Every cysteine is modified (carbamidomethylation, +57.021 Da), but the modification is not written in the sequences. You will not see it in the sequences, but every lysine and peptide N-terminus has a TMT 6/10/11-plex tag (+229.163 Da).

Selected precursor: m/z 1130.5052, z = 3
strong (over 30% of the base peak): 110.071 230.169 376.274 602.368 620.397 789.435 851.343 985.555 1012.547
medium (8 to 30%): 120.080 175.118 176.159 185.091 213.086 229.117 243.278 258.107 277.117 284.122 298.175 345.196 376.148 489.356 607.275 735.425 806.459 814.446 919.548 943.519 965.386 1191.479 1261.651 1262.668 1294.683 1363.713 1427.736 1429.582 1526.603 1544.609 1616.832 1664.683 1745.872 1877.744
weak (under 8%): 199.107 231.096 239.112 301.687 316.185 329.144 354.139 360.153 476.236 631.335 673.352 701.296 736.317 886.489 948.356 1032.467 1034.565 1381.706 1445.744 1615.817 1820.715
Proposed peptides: {"DMMEDNPEHTDFEGMSPYDLADMLK": 0.99}
Mods: only the fixed ones
Monoisotopic mass: 3388.5013 Da
Error: -2.2 ppm
Intensity explained: 58%
Cleavages seen: 20 of 24
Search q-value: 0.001
Measured neutral mass: 3388.494 Da
Order not fixed by the main ion series: P7-E8, H9-T10, F12-E13, P17-Y18
Assignments: 110.071 = imm H, 120.080 = imm F, 185.091 = int. SP, 229.117 = int. DL, 230.169 = cleaved tag, 239.112 = int. HT, 277.117 = int. FE, 345.196 = b1, 354.139 = int. HTD, 376.148 = int. PYD, 376.274 = y1, 476.236 = b2, 489.356 = y2, 607.275 = b3, 620.397 = y3, 735.425 = y4, 736.317 = b4, 789.435 = y5-NH3, 806.459 = y5, 851.343 = b5, 919.548 = y6, 948.356 = b6-NH3, 965.386 = b6, 1034.565 = y7, 1191.479 = b8, 1294.683 = y9, 1363.713 = y10-H2O, 1381.706 = y10, 1429.582 = b10, 1526.603 = b11-H2O, 1544.609 = b11, 1820.715 = b13, 1877.744 = b14

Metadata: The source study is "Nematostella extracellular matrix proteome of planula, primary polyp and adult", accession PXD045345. Sample: Nematostella vectensis. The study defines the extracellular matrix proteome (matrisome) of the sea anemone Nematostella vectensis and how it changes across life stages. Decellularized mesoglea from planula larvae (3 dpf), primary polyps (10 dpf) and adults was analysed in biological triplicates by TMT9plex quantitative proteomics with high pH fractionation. The sample was digested using trypsin. Run on Q Exactive.